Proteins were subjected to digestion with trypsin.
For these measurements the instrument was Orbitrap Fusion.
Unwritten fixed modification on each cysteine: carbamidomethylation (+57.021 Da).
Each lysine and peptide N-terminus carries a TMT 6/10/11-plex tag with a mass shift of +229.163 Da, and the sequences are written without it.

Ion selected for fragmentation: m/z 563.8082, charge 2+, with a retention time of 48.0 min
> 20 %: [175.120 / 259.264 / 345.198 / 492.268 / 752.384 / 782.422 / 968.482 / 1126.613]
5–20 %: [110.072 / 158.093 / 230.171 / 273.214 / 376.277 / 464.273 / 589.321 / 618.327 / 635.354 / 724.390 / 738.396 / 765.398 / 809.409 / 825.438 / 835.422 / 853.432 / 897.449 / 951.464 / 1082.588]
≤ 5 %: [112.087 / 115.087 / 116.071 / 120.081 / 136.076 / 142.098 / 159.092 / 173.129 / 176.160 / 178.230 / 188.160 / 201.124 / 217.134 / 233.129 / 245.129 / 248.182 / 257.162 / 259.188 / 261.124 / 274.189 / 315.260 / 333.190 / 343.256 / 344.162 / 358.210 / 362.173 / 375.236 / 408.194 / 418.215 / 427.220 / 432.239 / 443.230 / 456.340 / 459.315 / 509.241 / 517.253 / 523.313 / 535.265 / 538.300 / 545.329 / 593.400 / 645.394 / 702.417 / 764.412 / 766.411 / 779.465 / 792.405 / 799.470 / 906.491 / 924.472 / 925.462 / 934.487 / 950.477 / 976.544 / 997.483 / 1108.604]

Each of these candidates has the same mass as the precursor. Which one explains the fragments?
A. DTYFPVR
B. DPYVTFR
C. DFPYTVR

Candidate C: DFPYTVR.

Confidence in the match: very strong
Ions assigned:
- 112.09: imm. R-NH3
- 120.08: imm. F
- 136.08: imm. Y
- 158.09: y1-NH3
- 173.13: internal TV-CO
- 175.12: y1
- 201.12: internal TV
- 217.13: internal FP-CO
- 230.17: whole tag
- 233.13: internal PY-CO
- 245.13: internal FP
- 257.16: y2-NH3
- 261.12: internal PY
- 274.19: y2
- 344.16: internal PYT-H2O
- 345.20: b1
- 358.21: y3-NH3
- 362.17: internal PYT
- 375.24: y3
- 408.19: internal FPY
- 464.27: a2
- 492.27: b2
- 509.24: internal FPYT
- 538.30: y4
- 589.32: b3
- 618.33: y5-NH3
- 635.35: y5
- 724.39: a4
- 752.38: b4
- 764.41: y6-H2O
- 765.40: y6-NH3
- 782.42: y6
- 825.44: a5
- 835.42: b5-H2O
- 853.43: b5
- 934.49: b6-H2O
- 1126.61: precursor